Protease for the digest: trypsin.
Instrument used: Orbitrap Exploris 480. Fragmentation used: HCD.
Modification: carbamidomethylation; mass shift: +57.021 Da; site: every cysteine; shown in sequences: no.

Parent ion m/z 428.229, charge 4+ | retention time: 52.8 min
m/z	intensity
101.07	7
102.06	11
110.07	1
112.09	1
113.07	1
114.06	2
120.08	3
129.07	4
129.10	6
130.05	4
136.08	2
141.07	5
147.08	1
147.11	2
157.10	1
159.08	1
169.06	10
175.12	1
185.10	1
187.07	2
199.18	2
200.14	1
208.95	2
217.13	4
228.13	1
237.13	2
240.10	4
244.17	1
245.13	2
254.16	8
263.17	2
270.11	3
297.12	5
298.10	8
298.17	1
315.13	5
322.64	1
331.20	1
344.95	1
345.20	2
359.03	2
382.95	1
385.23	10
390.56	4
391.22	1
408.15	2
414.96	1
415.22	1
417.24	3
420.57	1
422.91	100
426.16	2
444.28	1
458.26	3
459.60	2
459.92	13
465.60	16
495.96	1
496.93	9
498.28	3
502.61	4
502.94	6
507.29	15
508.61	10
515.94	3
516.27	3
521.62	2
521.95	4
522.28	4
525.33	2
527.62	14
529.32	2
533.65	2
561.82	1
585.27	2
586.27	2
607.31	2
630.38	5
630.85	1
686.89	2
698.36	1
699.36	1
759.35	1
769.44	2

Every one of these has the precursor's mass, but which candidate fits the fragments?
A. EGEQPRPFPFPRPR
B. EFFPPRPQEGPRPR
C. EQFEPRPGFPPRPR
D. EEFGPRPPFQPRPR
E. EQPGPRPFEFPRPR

Option A.

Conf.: firm
Assigned peaks: Q immonium at 101.07, a1+ at 102.06, R-NH3 immonium at 112.09, F immonium at 120.08, a2+ at 159.08, b2-H2O+ at 169.06, y1+ at 175.12, b2+ at 187.07, int(PF-CO) at 217.13, int(PF) at 245.13, y2-H2O+ at 254.16, y4++ at 263.17, int(GEQ-H2O) at 297.12, b3-H2O+ at 298.10, int(GEQ) at 315.13, y6++ at 385.23, y9+++ at 390.56, y10+++ at 422.91, b4-H2O+ at 426.16, y11+++ at 465.60, int(PRPF) at 498.28, y8++ at 507.29, y12+++ at 508.61, y4+ at 525.33, y13+++ at 527.62, y6+ at 769.44